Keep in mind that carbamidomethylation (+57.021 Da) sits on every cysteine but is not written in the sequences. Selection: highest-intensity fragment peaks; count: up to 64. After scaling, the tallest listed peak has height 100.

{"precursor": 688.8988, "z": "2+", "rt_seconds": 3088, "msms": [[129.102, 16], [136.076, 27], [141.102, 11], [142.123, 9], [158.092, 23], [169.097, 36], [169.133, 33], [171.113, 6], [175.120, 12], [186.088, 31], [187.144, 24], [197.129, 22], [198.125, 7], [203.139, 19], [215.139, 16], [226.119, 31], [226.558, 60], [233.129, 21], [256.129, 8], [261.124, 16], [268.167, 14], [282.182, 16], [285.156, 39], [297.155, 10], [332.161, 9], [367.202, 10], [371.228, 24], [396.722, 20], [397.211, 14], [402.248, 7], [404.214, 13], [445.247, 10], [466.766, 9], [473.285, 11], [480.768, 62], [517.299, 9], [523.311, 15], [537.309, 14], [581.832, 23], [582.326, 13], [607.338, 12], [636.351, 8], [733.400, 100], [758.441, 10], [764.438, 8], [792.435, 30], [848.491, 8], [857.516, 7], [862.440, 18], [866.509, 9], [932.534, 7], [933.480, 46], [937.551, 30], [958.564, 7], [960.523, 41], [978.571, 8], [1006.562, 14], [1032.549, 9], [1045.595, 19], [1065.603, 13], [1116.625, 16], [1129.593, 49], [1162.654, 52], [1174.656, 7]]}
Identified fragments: a2 at 187.144, b2-H2O at 197.129, y2 at 203.139, b2 at 215.139, internal IPA at 282.182, internal PQA at 297.155, y4 at 371.228, y11^2+ at 581.832, y8-H2O at 848.491, y8 at 866.509, y9 at 937.551, a9 at 978.571, b9 at 1006.562, y10 at 1065.603, y11 at 1162.654, b11 at 1174.656
Best candidate: ITPQAERPIPALA
How sure: firm
Mods: none | Molecular formula: C62H105N17O18 | Explained intensity: 23% | Precursor neutral mass: 1375.783 Da | Cleavage: one end was not made by the enzyme | Stretches of unproven order: I1-T2, E6-I9, P10-A11, L12-A13

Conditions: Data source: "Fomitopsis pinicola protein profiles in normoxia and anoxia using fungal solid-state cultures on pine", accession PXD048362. The sample originates from Fomitopsis pinicola. Enzyme: trypsin. Source instrument: Orbitrap Exploris 480.